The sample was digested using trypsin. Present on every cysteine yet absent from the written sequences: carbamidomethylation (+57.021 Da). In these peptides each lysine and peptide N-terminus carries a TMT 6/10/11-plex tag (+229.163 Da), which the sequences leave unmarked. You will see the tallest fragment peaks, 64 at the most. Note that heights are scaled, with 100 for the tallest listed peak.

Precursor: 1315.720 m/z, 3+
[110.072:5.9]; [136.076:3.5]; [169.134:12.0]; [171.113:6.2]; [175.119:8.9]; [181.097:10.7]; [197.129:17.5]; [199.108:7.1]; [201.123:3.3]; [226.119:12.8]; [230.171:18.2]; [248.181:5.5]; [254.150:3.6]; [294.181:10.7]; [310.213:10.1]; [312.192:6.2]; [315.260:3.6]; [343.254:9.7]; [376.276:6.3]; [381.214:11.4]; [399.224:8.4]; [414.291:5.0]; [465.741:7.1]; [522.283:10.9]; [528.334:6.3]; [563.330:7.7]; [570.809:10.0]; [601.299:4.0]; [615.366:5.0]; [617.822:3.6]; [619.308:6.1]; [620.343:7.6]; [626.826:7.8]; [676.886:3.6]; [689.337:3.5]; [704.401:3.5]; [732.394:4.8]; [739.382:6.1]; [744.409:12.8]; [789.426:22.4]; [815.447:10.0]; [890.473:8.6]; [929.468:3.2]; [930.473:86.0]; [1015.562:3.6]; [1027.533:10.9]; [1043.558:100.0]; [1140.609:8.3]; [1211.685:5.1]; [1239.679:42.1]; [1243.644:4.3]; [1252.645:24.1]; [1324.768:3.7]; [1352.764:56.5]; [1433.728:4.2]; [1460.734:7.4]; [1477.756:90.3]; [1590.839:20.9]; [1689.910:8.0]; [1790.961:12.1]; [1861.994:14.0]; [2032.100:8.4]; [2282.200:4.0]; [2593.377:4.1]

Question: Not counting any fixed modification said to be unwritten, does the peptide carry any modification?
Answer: Modifications to report: none.

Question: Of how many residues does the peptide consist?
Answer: Residue count: 34.

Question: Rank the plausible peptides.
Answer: LANSEADLPVLPTLSYGIATVIPQPQHTPEQLFR, 0.99

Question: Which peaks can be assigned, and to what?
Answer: 110.072 H immonium, 136.076 Y immonium, 169.134 internal-PV-28, 171.113 internal-GI, 175.119 y1, 181.097 internal-PT-18, 197.129 internal-PV, 199.108 internal-PT, 201.123 internal-LS, 226.119 internal-PQ, 230.171 intact tag, 294.181 internal-LPT-18, 310.213 internal-LPV, 312.192 internal-LPT, 315.260 a1, 343.254 b1, 399.224 internal-PTLS, 414.291 b2, 528.334 b3, 563.330 y4, 615.366 b4, 617.822 y10-18(2+), 619.308 internal-PTLSYG, 626.826 y10(2+), 689.337 internal-PQPQHT, 739.382 y12(2+), 744.409 b5, 789.426 y6, 815.447 b6, 890.473 y7, 930.473 b7, 1015.562 a8, 1027.533 y8, 1043.558 b8, 1140.609 b9, 1211.685 a10, 1239.679 b10, 1252.645 y10, 1324.768 a11, 1352.764 b11, 1460.734 y12-17, 1477.756 y12, 1590.839 y13, 1689.910 y14, 1790.961 y15, 1861.994 y16, 2032.100 y18, 2282.200 y20, 2593.377 y23

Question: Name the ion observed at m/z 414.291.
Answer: You are looking at b2 at m/z 414.291, which corresponds to the first 2 residues (LA), charge 1+.

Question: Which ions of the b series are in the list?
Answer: b1, b2, b3, b4, b5, b6, b7, b8, b9, b10 and b11.

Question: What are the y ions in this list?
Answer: y1, y4, y6, y7, y8, y10, y12, y13, y14, y15, y16, y18, y20 and y23.